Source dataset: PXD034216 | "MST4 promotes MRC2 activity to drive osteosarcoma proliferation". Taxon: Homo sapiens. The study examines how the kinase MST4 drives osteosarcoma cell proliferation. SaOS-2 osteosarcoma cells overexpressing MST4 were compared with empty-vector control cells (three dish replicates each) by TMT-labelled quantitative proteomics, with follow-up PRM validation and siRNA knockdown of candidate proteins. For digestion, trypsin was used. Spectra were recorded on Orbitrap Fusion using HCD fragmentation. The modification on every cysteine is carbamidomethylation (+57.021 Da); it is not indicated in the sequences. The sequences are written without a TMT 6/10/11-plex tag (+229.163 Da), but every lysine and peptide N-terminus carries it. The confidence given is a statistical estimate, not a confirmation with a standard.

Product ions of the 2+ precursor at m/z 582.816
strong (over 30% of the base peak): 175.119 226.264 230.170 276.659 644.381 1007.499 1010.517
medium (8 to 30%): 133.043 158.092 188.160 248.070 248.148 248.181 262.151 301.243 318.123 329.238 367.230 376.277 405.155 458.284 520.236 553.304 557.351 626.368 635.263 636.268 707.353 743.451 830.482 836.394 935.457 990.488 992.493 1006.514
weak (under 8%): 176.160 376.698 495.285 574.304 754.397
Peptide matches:
  VEVSVSCR (secure)
Calculated monoisotopic mass: 1163.6171 Da | Backbone bonds with an ion: 7 of 7 | Taxon: Homo sapiens | Measured neutral mass: 1163.617 Da | Residues whose order the peaks leave open: none
Ions assigned: {"230.17": "intact tag", "175.12": "y1", "644.38": "b4", "836.39": "y7", "707.35": "y6", "158.09": "y1-NH3", "458.28": "b2", "301.24": "a1", "318.12": "y2-NH3", "329.24": "b1", "557.35": "b3", "405.16": "y3-NH3", "743.45": "b5", "626.37": "b4-H2O", "830.48": "b6", "133.04": "immonium C(cam)", "574.30": "prec-NH3^2"}